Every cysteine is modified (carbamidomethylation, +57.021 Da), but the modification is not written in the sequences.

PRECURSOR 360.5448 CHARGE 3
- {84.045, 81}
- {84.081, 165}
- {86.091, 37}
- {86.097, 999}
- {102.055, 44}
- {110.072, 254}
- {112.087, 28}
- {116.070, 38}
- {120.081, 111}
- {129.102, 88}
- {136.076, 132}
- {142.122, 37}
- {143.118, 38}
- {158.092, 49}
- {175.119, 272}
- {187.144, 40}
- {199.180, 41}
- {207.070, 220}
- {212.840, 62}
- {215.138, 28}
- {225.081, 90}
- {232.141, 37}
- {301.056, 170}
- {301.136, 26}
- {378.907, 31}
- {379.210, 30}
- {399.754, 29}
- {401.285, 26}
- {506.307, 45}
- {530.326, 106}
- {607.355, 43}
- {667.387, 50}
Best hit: LEGIHELIR
Confidence: high, 95%
Chemical formula: C48H82N14O14; Calculated mass: 1078.6135 Da; Mass error: -0.9 ppm; Matched intensity: 56%; Cleavages seen: 4 of 8
Peaks accounted for:
84.045 → imm(E-H2O)
86.097 → imm(L/I)
102.055 → imm(E)
110.072 → imm(H)
112.087 → imm(R-NH3)
158.092 → y1-NH3
175.119 → y1
215.138 → a2
401.285 → y3
530.326 → y4
667.387 → y5

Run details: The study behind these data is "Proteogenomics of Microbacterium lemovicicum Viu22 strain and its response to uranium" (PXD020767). Biological source: Microbacterium sp. LEw-1055. Experimental condition: strain: Viu22. The enzyme used for digestion was trypsin. Recorded on Q Exactive HF.